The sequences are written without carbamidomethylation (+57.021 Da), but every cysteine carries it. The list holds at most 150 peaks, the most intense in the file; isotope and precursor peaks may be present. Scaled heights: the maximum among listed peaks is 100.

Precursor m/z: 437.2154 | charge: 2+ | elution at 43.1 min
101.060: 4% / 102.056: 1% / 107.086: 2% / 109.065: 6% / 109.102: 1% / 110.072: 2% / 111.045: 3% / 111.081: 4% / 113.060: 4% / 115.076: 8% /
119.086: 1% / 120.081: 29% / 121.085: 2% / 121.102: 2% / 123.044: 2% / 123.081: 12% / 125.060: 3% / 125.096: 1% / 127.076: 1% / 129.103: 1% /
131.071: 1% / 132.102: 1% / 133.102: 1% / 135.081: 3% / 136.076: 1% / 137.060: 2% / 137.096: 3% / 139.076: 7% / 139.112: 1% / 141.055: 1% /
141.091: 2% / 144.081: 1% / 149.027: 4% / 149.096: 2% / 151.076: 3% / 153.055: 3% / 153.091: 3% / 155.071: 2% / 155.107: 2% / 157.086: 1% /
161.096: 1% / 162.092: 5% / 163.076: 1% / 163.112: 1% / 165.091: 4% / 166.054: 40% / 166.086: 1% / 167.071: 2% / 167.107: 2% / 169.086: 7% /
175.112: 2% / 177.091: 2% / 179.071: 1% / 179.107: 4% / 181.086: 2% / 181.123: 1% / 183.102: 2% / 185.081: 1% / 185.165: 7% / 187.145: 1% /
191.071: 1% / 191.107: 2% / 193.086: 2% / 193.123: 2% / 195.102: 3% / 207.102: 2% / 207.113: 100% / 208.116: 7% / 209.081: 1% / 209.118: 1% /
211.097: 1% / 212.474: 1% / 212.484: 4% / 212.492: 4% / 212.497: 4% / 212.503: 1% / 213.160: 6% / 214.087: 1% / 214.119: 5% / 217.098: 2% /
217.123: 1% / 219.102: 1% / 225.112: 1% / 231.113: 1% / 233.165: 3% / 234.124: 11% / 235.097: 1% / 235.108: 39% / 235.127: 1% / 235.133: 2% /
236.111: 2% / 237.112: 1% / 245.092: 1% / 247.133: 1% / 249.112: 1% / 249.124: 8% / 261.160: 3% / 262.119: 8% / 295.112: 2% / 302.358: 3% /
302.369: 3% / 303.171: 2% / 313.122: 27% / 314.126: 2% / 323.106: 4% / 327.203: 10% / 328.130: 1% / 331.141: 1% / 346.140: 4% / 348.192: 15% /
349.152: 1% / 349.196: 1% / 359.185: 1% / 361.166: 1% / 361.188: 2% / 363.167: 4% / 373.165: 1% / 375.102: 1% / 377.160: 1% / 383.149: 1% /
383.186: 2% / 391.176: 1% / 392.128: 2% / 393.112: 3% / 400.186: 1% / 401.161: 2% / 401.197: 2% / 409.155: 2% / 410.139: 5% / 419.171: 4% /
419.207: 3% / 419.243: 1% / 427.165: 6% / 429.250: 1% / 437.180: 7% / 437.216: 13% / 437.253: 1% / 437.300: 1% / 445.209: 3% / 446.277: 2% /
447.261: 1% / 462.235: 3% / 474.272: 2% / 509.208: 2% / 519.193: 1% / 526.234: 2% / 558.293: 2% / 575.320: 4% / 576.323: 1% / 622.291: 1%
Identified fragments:
m/z 207.113: a2
m/z 166.054: y1
m/z 235.108: b2
m/z 120.081: F immonium
m/z 313.122: y2
m/z 348.192: b3
m/z 437.216: prec++
m/z 234.124: int NF-CO
m/z 327.203: int LVN
m/z 262.119: int NF
m/z 249.124: y2-CH4SO
m/z 185.165: int LV-CO
m/z 208.116: a2 iso1
m/z 213.160: int LV
m/z 427.165: y3
m/z 214.119: int VN
m/z 410.139: y3-NH3
m/z 575.320: y5-CH4SO
m/z 363.167: y3-CH4SO
m/z 261.160: int FL
m/z 462.235: y4-CH4SO
m/z 233.165: int FL-CO
m/z 236.111: b2 iso1
m/z 361.188: int VNF
m/z 314.126: y2 iso1
m/z 295.112: y2-H2O
m/z 509.208: y4-NH3
m/z 526.234: y4
m/z 409.155: y3-H2O
m/z 474.272: int FLVN
m/z 121.085: F immonium iso1
m/z 217.098: b2-H2O
m/z 349.196: b3 iso1
m/z 576.323: y5-CH4SO iso1
m/z 622.291: y5-NH3
m/z 429.250: b4-H2O
m/z 447.261: b4
m/z 102.056: y1-CH4SO
m/z 209.118: a2 iso2
m/z 237.112: b2 iso2
m/z 235.127: int NF-CO iso1
Putative IDs:
* SFLVNFM(ox) | 98%
Mods: oxidation on M7 | Chemical formula: C41H60N8O11S | Cleavages seen: 5 of 6 | Observed mass: 872.416 Da | Order not shown by the fragments: S1-F2

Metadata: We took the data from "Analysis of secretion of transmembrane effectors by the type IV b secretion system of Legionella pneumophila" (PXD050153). The sample comes from Legionella pneumophila. The protease used was trypsin. Note that the data were acquired on Q Exactive with HCD fragmentation.